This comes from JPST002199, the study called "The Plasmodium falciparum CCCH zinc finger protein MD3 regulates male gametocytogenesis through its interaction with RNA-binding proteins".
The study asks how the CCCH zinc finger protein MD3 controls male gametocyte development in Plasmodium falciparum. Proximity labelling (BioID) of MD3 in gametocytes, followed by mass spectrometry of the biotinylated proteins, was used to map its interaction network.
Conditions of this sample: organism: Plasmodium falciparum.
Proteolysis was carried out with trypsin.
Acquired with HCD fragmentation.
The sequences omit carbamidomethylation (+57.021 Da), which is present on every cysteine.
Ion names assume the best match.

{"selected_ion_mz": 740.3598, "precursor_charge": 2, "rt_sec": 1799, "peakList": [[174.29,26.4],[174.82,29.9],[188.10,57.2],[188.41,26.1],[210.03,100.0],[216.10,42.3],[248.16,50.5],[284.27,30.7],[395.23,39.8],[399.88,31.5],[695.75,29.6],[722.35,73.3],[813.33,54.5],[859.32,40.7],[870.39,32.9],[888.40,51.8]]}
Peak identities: 248.16 (y2 +TK) | 395.23 (y3 +F) | 216.10 (b2 +NT) | 859.32 (b7) | 188.10 (a2)
Interpretation: NTFEDDHIIFTK
Probability: 0.90
Modified residues: none
Formula: C67H98N16O22
Precursor mass error: +0.6 ppm
Backbone bonds with an ion: 4 of 11
Order not shown by the fragments: N1-T2, F3-H7, T11-K12